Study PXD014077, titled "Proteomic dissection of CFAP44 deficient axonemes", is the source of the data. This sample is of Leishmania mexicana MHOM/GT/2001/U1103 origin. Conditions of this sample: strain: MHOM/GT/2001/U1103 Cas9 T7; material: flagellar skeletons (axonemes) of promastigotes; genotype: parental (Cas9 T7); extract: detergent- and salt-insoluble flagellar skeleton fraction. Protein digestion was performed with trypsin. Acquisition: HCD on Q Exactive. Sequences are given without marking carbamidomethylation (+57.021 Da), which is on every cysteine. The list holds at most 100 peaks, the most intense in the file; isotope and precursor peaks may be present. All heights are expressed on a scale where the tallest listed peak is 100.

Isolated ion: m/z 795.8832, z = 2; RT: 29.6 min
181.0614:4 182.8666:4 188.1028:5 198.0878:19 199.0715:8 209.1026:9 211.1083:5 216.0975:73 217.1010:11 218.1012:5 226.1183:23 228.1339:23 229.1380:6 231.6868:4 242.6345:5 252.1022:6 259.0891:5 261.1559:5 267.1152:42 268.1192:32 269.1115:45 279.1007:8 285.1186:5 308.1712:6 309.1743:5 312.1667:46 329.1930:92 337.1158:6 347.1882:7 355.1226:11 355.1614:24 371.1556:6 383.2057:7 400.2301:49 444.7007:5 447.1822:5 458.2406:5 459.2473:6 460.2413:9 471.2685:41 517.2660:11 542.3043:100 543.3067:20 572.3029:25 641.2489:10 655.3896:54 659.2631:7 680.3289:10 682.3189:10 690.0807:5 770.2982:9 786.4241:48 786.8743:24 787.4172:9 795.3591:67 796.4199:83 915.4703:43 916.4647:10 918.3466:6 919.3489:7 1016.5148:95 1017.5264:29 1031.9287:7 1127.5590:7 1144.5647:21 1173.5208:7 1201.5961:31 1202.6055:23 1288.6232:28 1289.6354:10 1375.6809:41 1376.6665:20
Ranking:
  QSSSGQTEMIAAAPGR	99%
Share of listed intensity explained: 64%; Bond coverage: 12 of 15; Taxon: Leishmania mexicana
Ions assigned: 188.10 a2 | 198.09 b2-H2O | 199.07 b2-NH3 | 216.10 b2 | 217.10 b2 isotope | 226.12 internal-APG | 285.12 b3-H2O | 312.17 y3-NH3 | 329.19 y3 | 383.21 y4-NH3 | 400.23 y4 | 447.18 b5 | 458.24 y9++ | 471.27 y5 | 542.30 y6 | 543.31 y6 isotope | 655.39 y7 | 659.26 b7-NH3 | 786.42 y8 | 786.87 parent-H2O++ | 915.47 y9 | 918.35 b9-H2O | 919.35 b9-NH3 | 1016.51 y10 | 1017.53 y10 isotope | 1127.56 y11-NH3 | 1144.56 y11 | 1173.52 b12-H2O | 1201.60 y12 | 1202.61 y12 isotope | 1288.62 y13 | 1289.64 y13 isotope | 1375.68 y14